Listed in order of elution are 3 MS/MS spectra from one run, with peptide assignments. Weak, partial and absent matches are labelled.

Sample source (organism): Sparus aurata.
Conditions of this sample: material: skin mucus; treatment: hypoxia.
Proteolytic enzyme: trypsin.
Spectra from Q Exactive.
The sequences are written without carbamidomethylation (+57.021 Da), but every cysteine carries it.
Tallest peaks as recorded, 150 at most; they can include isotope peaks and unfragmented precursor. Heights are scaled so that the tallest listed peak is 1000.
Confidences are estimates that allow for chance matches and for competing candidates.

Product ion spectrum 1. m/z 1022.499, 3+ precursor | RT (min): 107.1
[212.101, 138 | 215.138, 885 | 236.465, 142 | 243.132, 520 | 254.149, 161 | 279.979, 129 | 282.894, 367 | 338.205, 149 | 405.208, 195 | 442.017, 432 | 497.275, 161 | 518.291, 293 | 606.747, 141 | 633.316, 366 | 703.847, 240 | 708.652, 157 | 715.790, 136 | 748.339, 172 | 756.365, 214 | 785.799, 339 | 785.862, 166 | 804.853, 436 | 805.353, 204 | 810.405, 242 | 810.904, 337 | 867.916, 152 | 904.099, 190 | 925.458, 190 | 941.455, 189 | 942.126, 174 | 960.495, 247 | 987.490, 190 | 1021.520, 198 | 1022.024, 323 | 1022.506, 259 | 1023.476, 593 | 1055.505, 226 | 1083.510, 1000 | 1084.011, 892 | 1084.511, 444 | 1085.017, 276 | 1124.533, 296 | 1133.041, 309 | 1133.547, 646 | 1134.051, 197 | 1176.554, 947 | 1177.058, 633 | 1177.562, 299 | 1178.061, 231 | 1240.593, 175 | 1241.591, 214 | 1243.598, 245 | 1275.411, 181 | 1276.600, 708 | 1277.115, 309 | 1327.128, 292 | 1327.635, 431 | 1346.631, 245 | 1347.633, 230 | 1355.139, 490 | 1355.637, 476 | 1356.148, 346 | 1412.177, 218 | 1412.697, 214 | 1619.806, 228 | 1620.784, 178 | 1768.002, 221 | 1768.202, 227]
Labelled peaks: 405.21 = y4, 518.29 = y5, 633.32 = y6, 748.34 = y7, 960.50 = y9, 703.85 = y13 2+, 1619.81 = y15, 810.41 = y15 2+, 867.92 = y16 2+, 1083.51 = y20 2+, 1133.04 = y21 2+, 1176.55 = y22 2+, 1276.60 = y24 2+, 1327.13 = y25 2+, 1412.18 = y27 2+, 243.13 = b2, 1124.53 = y21-NH3 2+, 1346.63 = y26-H2O 2+, 338.21 = b3-H2O, 215.14 = a2, 810.90 = y15 2+ iso1, 1084.01 = y20 2+ iso1, 1084.51 = y20 2+ iso2, 1085.02 = y20 2+ iso3, 1133.55 = y21 2+ iso1, 1134.05 = y21 2+ iso2, 1177.06 = y22 2+ iso1, 1177.56 = y22 2+ iso2, 1178.06 = y22 2+ iso3, 1327.64 = y25 2+ iso1
Best hit: EILGTAQ[+0.9840]SVGCTIDGRPPHDVIDDINSGK 0.60 / EILGTAQSVGCTIDGRPPHDVIDDINSGK at M+1 0.20
Deamidation and a 13C precursor both add about 1 Da.

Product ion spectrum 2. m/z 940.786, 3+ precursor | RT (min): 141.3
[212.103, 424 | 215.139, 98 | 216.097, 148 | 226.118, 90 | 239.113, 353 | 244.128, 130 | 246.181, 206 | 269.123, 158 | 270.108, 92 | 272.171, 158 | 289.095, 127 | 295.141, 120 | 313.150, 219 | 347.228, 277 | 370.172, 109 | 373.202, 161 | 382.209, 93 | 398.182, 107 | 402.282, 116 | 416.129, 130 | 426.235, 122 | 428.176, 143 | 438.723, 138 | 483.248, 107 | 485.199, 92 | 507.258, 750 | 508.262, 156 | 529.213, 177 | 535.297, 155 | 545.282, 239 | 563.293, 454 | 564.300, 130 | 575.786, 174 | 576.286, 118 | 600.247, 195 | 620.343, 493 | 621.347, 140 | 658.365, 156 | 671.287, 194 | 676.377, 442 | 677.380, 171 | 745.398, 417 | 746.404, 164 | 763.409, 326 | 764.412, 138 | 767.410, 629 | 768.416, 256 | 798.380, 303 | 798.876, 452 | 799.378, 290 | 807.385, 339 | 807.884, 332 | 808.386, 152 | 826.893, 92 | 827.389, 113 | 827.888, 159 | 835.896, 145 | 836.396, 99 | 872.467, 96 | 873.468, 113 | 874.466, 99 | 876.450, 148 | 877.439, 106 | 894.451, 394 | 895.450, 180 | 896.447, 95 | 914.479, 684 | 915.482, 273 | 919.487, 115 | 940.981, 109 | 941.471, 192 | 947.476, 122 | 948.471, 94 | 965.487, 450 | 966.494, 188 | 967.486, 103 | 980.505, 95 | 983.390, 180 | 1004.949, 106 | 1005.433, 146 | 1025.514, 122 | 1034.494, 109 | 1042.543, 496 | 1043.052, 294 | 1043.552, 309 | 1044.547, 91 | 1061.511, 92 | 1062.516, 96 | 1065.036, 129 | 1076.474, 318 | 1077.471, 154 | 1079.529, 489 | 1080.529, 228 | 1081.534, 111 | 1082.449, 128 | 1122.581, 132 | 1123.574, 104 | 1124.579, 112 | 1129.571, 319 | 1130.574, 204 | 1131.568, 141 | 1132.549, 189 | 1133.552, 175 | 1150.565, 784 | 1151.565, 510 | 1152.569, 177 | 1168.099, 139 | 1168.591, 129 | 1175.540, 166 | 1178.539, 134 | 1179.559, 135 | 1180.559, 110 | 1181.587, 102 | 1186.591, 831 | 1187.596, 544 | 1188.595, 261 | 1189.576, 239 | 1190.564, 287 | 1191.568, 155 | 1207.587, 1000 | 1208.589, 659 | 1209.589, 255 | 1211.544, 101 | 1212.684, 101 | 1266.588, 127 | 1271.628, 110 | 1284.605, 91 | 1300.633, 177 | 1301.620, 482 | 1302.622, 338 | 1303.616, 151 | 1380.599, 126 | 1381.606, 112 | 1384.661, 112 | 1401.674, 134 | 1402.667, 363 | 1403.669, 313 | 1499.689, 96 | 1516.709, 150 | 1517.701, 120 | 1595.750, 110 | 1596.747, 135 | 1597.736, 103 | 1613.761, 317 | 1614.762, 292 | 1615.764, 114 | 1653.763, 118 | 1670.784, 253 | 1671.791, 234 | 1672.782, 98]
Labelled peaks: 246.18 = y2, 347.23 = y3, 507.26 = y4, 620.34 = y5, 767.41 = y6, 914.48 = y7, 1042.54 = y8, 1129.57 = y9, 1186.59 = y10, 1301.62 = y11, 1402.67 = y12, 1516.71 = y13, 1613.76 = y14, 807.39 = y14 2+, 1670.78 = y15, 835.90 = y15 2+, 239.11 = b2, 563.29 = b6, 676.38 = b7, 763.41 = b8, 382.21 = b8 2+, 894.45 = b9, 965.49 = b10, 483.25 = b10 2+, 1079.53 = b11, 1150.57 = b12, 575.79 = b12 2+, 1207.59 = b13, 1025.51 = y8-NH3, 1384.66 = y12-H2O, 1499.69 = y13-NH3, 1595.75 = y14-H2O, 1596.75 = y14-NH3, 798.38 = y14-H2O 2+, 798.88 = y14-NH3 2+, 1653.76 = y15-NH3, 826.89 = y15-H2O 2+, 827.39 = y15-NH3 2+, 545.28 = b6-H2O, 658.37 = b7-H2O, 745.40 = b8-H2O, 373.20 = b8-H2O 2+, 438.72 = b9-H2O 2+, 947.48 = b10-H2O, 1061.51 = b11-H2O, 1132.55 = b12-H2O, 1189.58 = b13-H2O, 1190.56 = b13-NH3, 535.30 = a6, 212.10 = internal PN, 216.10 = internal NT, 226.12 = internal AGP, 269.12 = internal GPN, 295.14 = internal PNT-H2O, 313.15 = internal PNT, 370.17 = internal GPNT, 428.18 = internal PNTN[+0.9840], 485.20 = internal PNTN[+0.9840]G, 508.26 = y4 iso1, 564.30 = b6 iso1, 576.29 = b12 2+ iso1, 621.35 = y5 iso1, 677.38 = b7 iso1, 746.40 = b8-H2O iso1, 764.41 = b8 iso1, 768.42 = y6 iso1, 799.38 = y14-NH3 2+ iso1, 807.88 = y14 2+ iso1, 808.39 = y14 2+ iso2, 827.89 = y15-NH3 2+ iso1, 836.40 = y15 2+ iso1, 895.45 = b9 iso1, 896.45 = b9 iso2, 915.48 = y7 iso1, 948.47 = b10-H2O iso1, 966.49 = b10 iso1, 1043.55 = y8 iso1, 1044.55 = y8 iso2, 1062.52 = b11-H2O iso1, 1080.53 = b11 iso1, 1081.53 = b11 iso2, 1130.57 = y9 iso1, 1131.57 = y9 iso2, 1133.55 = b12-H2O iso1, 1151.57 = b12 iso1, 1152.57 = b12 iso2, 1187.60 = y10 iso1, 1188.60 = y10 iso2, 1191.57 = b13-NH3 iso1, 1208.59 = b13 iso1, 1209.59 = b13 iso2, 1302.62 = y11 iso1, 1303.62 = y11 iso2, 1403.67 = y12 iso1, 1517.70 = y13 iso1, 1614.76 = y14 iso1, 1615.76 = y14 iso2, 1671.79 = y15 iso1, 1672.78 = y15 iso2
Best hit: HTGPGILSMANAGPNTN[+0.9840]GSQFFLCTVK 0.90 / HTGPGILSMANAGPN[+0.9840]TNGSQFFLCTVK 0.05
The peaks do not settle the modification site.
Taxon: Sparus aurata; Order taken from the database: H1-T2, G3-I6, V26-K27

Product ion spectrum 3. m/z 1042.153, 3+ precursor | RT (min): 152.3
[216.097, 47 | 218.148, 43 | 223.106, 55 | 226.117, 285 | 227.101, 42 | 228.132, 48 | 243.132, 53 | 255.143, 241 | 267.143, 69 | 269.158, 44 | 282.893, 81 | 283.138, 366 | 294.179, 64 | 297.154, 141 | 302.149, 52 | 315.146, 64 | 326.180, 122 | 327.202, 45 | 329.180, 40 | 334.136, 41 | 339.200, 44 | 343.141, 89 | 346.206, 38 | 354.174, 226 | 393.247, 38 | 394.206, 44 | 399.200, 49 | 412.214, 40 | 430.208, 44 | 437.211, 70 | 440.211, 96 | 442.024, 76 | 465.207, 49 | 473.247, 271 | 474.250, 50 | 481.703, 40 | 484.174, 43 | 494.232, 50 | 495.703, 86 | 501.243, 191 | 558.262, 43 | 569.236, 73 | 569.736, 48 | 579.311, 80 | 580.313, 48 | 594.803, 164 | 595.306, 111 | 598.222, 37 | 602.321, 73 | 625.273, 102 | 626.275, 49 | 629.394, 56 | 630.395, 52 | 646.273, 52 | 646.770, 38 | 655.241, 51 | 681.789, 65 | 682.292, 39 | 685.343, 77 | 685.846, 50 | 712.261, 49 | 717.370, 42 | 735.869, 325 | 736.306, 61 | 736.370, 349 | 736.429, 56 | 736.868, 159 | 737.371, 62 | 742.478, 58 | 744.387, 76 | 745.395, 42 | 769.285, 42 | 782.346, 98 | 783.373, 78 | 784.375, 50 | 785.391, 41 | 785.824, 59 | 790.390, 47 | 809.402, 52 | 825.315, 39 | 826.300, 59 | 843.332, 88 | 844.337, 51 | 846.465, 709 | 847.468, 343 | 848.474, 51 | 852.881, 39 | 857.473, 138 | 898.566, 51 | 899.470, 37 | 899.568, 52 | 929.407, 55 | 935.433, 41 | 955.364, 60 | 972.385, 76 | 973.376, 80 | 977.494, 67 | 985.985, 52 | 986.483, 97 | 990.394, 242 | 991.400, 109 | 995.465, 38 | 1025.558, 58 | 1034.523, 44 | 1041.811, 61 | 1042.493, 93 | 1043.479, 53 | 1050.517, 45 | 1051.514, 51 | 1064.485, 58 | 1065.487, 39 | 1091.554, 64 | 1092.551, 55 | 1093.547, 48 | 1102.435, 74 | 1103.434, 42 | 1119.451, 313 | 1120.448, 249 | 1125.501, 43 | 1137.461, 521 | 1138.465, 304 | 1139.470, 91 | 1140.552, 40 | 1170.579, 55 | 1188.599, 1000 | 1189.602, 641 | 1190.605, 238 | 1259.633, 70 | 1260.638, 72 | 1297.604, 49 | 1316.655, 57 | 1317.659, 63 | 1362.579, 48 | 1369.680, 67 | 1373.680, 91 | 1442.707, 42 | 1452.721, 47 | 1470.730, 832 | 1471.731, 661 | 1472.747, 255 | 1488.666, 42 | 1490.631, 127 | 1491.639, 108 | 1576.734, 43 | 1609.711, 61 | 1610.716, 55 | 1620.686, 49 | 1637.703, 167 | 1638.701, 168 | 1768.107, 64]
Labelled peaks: 579.31 = y5, 846.47 = y8, 1034.52 = y10, 1091.55 = y11, 1188.60 = y12, 594.80 = y12 2+, 1259.63 = y13, 1316.66 = y14, 1373.68 = y15, 1470.73 = y16, 735.87 = y16 2+, 809.40 = y17 2+, 216.10 = b2, 843.33 = b13, 990.39 = b14, 1137.46 = b15, 1170.58 = y12-H2O, 1452.72 = y16-H2O, 484.17 = b7-NH3, 598.22 = b9-NH3, 655.24 = b10-NH3, 712.26 = b11-NH3, 769.29 = b12-NH3, 825.32 = b13-H2O, 826.30 = b13-NH3, 972.39 = b14-H2O, 973.38 = b14-NH3, 1119.45 = b15-H2O, 1041.81 = prec 3+, 226.12 = internal GAP, 228.13 = internal GLG, 283.14 = internal PGGA, 302.15 = internal GFP, 343.14 = internal PGGM, 399.20 = internal MPGL, 437.21 = internal PGGAPG, 440.21 = internal PGLGD, 465.21 = internal GFFP[+15.9949], 580.31 = y5 iso1, 595.31 = y12 2+ iso1, 736.37 = y16 2+ iso1, 736.87 = y16 2+ iso2, 737.37 = y16 2+ iso3, 844.34 = b13 iso1, 847.47 = y8 iso1, 848.47 = y8 iso2, 991.40 = b14 iso1, 1092.55 = y11 iso1, 1093.55 = y11 iso2, 1120.45 = b15-H2O iso1, 1138.47 = b15 iso1, 1139.47 = b15 iso2, 1189.60 = y12 iso1, 1190.61 = y12 iso2, 1260.64 = y13 iso1, 1317.66 = y14 iso1, 1471.73 = y16 iso1, 1472.75 = y16 iso2
Best hit: QSGGGGGGGGGGGFFP[+15.9949]GAAGFPGGAPGGMPGLGDFLK at M+1 0.90
Taxon: Sparus aurata; Order taken from the database: Q1-S2, P16-G20, G28-M29, P30-L32, G33-K37